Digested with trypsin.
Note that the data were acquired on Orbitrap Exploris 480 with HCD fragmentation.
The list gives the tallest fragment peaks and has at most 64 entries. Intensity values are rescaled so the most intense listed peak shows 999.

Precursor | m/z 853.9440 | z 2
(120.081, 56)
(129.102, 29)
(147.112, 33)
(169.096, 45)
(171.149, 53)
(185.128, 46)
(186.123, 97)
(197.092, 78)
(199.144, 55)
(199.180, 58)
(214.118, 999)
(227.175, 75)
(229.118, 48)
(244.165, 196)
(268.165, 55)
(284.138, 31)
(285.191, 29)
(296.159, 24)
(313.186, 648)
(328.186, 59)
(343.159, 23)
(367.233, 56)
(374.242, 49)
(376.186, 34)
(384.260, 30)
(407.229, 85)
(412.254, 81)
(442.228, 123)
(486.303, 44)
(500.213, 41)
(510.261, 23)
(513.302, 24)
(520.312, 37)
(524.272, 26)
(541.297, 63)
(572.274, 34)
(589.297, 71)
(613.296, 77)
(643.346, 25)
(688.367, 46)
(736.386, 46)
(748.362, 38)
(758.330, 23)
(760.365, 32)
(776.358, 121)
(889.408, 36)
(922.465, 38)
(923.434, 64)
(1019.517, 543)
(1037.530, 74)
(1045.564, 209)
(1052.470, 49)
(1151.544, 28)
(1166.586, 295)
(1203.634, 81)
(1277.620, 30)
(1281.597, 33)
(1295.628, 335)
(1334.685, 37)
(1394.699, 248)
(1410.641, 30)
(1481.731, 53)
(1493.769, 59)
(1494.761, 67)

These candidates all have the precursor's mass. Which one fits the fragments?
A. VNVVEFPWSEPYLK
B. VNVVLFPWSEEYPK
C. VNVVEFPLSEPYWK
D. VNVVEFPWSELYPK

D

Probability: 99%
Fragment ions:
ion	m/z
b2	214.118
b3	313.186
y8	1019.517
y10	1295.628
y9	1166.586
y11	1394.699
y2	244.165
internal-NVVE	442.228
internal-PWSELY	776.358
a2	186.123
y3	407.229
b4	412.254
b2-NH3	197.092
internal-PWSEL	613.296
y12 isotope	1494.761
b5	541.297
y12	1493.769
internal-VVE	328.186
imm. F	120.081
internal-VV	199.144
internal-VV-CO	171.149
internal-VE	229.118
b6	688.367
y6	736.386
internal-PWSE	500.213
y7	922.465
y4	520.312
internal-VEF	376.186
y1	147.112
internal-PW	284.138
a4	384.260
y10-H2O	1277.620
y1-H2O	129.102
a3	285.191
b5-NH3	524.272
a5	513.302
b3-NH3	296.159
y8^2+	510.261
Likely also present: IIFMGTPEFSVPTLR (2+, m/z 854.46): b2 227.175, b3 374.242, y4 486.303, y9 1045.564, y11 1203.634